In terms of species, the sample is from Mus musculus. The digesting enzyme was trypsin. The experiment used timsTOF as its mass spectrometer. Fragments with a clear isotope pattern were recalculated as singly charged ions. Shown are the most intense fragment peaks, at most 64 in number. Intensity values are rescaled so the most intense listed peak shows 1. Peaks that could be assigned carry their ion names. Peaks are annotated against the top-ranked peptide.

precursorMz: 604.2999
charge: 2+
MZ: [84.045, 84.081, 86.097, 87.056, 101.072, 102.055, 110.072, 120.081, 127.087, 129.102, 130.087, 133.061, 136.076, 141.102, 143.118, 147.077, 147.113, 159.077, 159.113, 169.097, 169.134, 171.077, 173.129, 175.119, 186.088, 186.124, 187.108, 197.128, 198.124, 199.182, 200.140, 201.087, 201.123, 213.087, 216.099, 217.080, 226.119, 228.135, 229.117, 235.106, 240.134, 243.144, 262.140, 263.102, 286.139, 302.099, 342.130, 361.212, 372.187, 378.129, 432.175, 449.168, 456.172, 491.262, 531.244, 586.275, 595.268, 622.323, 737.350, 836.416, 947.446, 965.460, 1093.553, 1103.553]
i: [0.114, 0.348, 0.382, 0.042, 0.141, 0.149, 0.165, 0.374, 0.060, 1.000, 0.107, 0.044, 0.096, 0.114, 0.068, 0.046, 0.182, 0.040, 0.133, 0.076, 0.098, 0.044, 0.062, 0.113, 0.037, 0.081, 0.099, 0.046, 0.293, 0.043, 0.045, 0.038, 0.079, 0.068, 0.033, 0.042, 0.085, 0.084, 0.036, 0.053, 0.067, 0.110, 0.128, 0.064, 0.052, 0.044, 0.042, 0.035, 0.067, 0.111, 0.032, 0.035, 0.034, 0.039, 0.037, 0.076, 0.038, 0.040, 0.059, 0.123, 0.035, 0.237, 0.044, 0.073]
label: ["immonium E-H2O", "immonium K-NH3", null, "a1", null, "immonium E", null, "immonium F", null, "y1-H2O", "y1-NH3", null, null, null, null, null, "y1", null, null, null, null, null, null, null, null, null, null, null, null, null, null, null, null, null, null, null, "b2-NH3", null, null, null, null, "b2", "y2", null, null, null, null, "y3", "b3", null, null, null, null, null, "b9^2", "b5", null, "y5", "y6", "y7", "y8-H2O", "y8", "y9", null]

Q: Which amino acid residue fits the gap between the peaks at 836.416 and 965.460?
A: Gap: 129.044 | Match: glutamate (E) | Residue mass: 129.043

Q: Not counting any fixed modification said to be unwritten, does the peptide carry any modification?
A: Yes. Modification(s): carbamidomethylation on the N-terminus.

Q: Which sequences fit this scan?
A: [Carbamidomethyl]-GKEVDNFVDK
Est. probability: 85%